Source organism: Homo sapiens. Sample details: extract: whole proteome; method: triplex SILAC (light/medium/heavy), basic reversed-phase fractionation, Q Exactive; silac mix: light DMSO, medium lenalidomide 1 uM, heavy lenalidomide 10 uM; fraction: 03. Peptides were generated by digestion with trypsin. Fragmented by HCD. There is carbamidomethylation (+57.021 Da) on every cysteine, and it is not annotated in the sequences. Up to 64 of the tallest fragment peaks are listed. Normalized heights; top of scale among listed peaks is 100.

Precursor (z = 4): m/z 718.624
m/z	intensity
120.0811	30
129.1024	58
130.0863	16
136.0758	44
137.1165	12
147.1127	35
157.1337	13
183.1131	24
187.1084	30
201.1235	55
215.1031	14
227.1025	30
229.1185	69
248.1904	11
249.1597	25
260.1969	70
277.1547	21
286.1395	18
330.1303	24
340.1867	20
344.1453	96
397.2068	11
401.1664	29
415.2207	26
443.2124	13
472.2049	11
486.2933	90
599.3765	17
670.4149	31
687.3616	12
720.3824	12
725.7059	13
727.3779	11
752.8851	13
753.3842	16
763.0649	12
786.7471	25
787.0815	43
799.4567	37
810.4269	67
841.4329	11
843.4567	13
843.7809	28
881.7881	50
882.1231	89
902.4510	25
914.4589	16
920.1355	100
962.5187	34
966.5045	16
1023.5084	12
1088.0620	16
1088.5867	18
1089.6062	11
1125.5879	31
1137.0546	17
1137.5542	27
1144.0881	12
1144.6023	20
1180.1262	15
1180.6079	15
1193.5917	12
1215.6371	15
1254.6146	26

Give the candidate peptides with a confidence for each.
1. IDDVAALDKKGYEAKEYYEALPELK | very strong

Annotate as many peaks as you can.
129.1024	y1-18
130.0863	y1-17
136.0758	imm Y
147.1127	y1
187.1084	internal DV-28
201.1235	a2
215.1031	internal DV
227.1025	internal PE
229.1185	b2
260.1969	y2
286.1395	internal DVA
330.1303	internal DDV
340.1867	internal LPE
344.1453	b3
401.1664	internal DDVA
415.2207	a4
443.2124	b4
486.2933	y4
599.3765	y5
670.4149	y6
727.3779	y12^2
763.0649	y19^3
786.7471	y20^3
787.0815	y20^3 M+1
799.4567	y7
810.4269	y21^3
843.4567	y22^3
881.7881	y23^3
882.1231	y23^3 M+1
920.1355	y24^3
962.5187	y8
1125.5879	y9
1137.0546	b20^2
1137.5542	b20^2 M+1
1144.0881	y19^2
1193.5917	b21^2
1254.6146	y10